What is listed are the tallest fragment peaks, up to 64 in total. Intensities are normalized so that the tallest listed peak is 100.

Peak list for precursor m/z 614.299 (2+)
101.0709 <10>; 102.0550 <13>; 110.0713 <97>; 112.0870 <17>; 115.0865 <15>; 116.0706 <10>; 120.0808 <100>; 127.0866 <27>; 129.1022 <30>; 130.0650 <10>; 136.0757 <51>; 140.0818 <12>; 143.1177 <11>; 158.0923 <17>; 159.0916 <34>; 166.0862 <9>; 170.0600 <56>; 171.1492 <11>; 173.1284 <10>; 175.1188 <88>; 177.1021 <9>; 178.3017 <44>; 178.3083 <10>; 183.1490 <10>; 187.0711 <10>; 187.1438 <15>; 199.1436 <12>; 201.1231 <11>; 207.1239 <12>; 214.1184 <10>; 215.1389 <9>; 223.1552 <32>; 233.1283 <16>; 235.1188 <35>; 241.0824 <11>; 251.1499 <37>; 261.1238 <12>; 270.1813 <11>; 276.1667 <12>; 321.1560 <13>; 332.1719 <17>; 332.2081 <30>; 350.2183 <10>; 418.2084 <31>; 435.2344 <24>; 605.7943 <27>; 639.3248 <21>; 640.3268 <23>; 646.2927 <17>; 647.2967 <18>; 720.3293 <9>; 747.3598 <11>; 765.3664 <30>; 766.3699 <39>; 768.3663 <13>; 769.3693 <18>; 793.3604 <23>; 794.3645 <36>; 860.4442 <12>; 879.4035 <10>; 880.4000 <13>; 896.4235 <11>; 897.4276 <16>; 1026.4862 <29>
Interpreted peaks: 175.1188 is y1+; 435.2344 is y3+; 639.3248 is y5+; 768.3663 is y6+; 896.4235 is y7+; 332.1719 is b2+; 646.2927 is b5+; 793.3604 is b6+; 158.0923 is y1-NH3+; 321.1560 is y2-NH3+; 418.2084 is y3-NH3+; 879.4035 is y7-NH3+; 765.3664 is a6+; 101.0709 is immonium Q; 102.0550 is immonium E; 112.0870 is immonium R-NH3; 120.0808 is immonium F; 136.0757 is immonium Y
Likeliest peptide: [+27.9949]-FRQEGFPYR (75%)

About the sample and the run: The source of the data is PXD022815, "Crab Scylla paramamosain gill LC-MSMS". The sample derives from Scylla paramamosain. The digesting enzyme was trypsin. Which instrument and fragmentation? Orbitrap Fusion Lumos and HCD.